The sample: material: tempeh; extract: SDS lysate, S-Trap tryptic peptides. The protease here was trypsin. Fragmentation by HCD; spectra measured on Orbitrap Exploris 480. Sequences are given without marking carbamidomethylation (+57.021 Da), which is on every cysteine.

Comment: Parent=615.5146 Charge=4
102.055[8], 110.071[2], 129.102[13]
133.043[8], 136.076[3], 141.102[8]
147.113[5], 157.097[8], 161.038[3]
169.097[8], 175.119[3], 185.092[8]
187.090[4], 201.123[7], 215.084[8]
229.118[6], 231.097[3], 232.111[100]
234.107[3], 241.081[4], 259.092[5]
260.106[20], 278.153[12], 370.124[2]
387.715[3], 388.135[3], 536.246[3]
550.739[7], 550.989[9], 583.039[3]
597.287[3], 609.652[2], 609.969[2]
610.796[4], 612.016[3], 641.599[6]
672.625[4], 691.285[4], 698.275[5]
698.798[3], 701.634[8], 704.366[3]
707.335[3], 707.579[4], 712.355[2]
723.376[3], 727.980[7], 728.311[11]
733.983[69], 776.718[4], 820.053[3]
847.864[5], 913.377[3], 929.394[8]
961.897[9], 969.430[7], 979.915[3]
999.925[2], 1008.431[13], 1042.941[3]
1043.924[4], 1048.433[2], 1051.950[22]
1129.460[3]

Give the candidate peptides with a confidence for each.
CVPSGTYGNKHECPCYRDMK
Assignment confidence: very high

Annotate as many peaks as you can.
[(102.055, "E immonium"), (110.071, "H immonium"), (129.102, "y1-H2O"), (133.043, "a1"), (136.076, "Y immonium"), (147.113, "y1"), (157.097, "int. PS-CO"), (185.092, "int. PS"), (232.111, "a2"), (260.106, "b2"), (278.153, "y2"), (550.739, "y18⁴⁺"), (550.989, "y18⁴⁺+i"), (672.625, "y16³⁺"), (698.275, "y10²⁺"), (701.634, "y17³⁺"), (712.355, "y5"), (727.980, "b18³⁺"), (728.311, "b18³⁺+i"), (733.983, "y18³⁺"), (847.864, "y13²⁺"), (929.394, "y14²⁺"), (969.430, "y7"), (979.915, "y15²⁺"), (999.925, "y16-NH3²⁺"), (1008.431, "y16²⁺"), (1042.941, "y17-H2O²⁺"), (1051.950, "y17²⁺"), (1129.460, "y8")]